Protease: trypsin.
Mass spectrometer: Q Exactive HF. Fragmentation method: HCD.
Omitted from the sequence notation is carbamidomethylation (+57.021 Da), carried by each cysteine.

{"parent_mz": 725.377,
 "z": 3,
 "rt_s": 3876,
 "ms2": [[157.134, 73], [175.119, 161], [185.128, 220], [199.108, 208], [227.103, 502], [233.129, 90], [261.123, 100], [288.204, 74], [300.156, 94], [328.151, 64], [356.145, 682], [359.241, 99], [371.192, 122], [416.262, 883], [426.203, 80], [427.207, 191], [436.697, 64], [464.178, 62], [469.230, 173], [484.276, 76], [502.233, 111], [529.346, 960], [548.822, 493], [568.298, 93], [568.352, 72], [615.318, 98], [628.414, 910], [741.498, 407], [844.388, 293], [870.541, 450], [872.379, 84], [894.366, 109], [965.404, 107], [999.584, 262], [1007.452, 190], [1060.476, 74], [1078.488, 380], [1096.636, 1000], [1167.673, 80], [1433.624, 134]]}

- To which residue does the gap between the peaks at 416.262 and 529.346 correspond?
  The difference is 113.084, which corresponds to leucine or isoleucine (L/I), residue mass 113.084.

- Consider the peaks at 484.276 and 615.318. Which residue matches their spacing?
  A gap of 131.042 fits methionine (M), residue mass 131.040.

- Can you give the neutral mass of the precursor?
  Evaluating 3 × (m/z − 1.00728) gives 2173.109 Da.

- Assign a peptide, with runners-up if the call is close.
  * IALDAMGGDYAPEEIVIGAIR (0.99)

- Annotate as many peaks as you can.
  - a2, 157.13
- y1, 175.12
- b2, 185.13
- int. PE-CO, 199.11
- int. PE, 227.10
- y2, 288.20
- int. ALD, 300.16
- int. PEE, 356.15
- y3, 359.24
- int. ALDA, 371.19
- y4, 416.26
- int. PEEI, 469.23
- b5, 484.28
- y5, 529.35
- y10(2+), 548.82
- int. PEEIV, 568.30
- b6, 615.32
- y6, 628.41
- y7, 741.50
- b9, 844.39
- y8, 870.54
- y9, 999.58
- b10, 1007.45
- b11-H2O, 1060.48
- b11, 1078.49
- y10, 1096.64
- y11, 1167.67
- b14, 1433.62

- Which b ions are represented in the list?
  b2, b5, b6, b9, b10, b11 and b14.

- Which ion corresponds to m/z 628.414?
  Identity of m/z 628.414: y6 - the last 6 residues (VIGAIR), charge 1+.

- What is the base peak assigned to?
  m/z 1096.636 represents y10, namely the last 10 residues (PEEIVIGAIR), charge 1+.